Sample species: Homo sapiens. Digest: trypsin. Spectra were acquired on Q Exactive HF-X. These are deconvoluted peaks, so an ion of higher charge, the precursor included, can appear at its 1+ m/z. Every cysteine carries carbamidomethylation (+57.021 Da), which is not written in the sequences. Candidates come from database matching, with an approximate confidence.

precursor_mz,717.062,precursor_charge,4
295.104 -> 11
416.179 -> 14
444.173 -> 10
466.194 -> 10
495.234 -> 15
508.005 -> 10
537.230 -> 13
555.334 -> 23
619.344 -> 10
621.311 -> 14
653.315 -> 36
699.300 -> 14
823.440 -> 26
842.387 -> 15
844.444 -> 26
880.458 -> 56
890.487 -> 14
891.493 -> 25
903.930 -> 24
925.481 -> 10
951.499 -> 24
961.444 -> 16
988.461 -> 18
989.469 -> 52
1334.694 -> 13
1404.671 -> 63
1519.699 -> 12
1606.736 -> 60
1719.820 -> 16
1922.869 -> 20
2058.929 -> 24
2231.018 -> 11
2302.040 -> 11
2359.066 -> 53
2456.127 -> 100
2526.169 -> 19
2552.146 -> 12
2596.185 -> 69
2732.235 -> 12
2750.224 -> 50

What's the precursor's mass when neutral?
It comes to 2864.219 Da, via (m/z − 1.00728) × 4.

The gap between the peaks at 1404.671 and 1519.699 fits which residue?
The separation is 115.028, consistent with aspartate (D) at residue mass 115.027.

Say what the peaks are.
844.44: y7, 621.31: y11++, 1404.67: y12 +Y, 1519.70: y13 +D, 1606.74: y14 +S, 1719.82: y15 +L, 903.93: y16++ +S, 961.44: y17++ +D, 2058.93: y18 +H, 2231.02: y20 +AT, 2302.04: y21 +A, 2359.07: y22 +G, 2456.13: y23 +P, 2596.19: y25-H3PO4

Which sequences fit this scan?
1. GNAS(+79.97)PGAATHDSLSDYGPQDSRPTPMR, probability 99%